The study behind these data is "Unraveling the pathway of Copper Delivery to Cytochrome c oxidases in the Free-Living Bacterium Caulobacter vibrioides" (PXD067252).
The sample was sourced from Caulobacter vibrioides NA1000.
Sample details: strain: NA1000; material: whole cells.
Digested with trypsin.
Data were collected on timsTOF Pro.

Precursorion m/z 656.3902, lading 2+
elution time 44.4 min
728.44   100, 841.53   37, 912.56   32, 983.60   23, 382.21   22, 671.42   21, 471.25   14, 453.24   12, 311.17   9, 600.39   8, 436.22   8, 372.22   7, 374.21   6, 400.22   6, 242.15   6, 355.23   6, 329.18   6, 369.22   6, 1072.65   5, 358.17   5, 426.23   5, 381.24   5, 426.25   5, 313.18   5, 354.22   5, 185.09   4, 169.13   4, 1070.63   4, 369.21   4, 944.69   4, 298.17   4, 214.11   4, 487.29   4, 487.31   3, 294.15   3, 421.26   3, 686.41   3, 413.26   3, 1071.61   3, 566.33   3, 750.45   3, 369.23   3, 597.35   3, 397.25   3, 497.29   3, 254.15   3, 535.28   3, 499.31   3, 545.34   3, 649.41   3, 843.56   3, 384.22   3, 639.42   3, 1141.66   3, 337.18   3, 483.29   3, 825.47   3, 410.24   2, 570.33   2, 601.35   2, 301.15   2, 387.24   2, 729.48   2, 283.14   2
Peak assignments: 728.44 (y7), 841.53 (y8), 912.56 (y9), 983.60 (y10), 382.21 (b5-H2O), 671.42 (y6), 471.25 (b6), 453.24 (b6-H2O), 311.17 (b4-H2O), 600.39 (y5), 372.22 (a5), 374.21 (y3), 400.22 (b5), 242.15 (b3), 329.18 (b4), 1070.63 (y11), 487.29 (y4), 421.26 (y8^2), 566.33 (b7-H2O), 1141.66 (y12), 825.47 (b10), 301.15 (ASAA internal)
Putative peptide: GLASAALGALLQAR
Probability correct: 99%
Modifications: none | Theoretical neutral mass: 1310.7670 Da | Mass error: -0.9 ppm | Explained intensity: 69% | Bond coverage: 10 of 13 | Source protein: CTP synthase (pyrG, B8GW64) | Position in protein: 18-31 | Observed mass: 1310.766 Da | Order not shown by the fragments: G1-L2, Q12-R14